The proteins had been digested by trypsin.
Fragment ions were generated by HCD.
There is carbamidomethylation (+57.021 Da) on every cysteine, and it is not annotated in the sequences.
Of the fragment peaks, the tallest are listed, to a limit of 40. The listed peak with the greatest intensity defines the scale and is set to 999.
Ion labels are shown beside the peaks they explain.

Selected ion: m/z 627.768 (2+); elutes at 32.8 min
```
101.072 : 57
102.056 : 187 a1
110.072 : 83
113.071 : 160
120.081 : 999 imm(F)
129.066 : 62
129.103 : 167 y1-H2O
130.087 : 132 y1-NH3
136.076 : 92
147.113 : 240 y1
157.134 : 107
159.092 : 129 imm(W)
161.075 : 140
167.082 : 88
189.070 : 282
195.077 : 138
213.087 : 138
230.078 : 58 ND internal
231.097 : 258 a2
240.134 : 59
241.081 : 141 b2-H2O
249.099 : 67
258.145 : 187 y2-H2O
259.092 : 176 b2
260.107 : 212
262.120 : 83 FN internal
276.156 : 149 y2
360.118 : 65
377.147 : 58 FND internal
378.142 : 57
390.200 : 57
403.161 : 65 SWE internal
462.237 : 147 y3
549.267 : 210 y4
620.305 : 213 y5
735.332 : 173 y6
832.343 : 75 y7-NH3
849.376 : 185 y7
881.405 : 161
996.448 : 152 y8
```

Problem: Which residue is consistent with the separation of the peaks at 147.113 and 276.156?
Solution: The gap is 129.043, which matches glutamate (E), residue mass 129.043.

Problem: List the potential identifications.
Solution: {"EEFNDASWEK": "99%"}

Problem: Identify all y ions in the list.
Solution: y1, y2, y3, y4, y5, y6, y7 and y8.

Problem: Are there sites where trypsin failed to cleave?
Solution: There are none.

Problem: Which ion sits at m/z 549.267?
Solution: The signal at m/z 549.267 corresponds to y4, namely the last 4 residues (SWEK), charge 1+.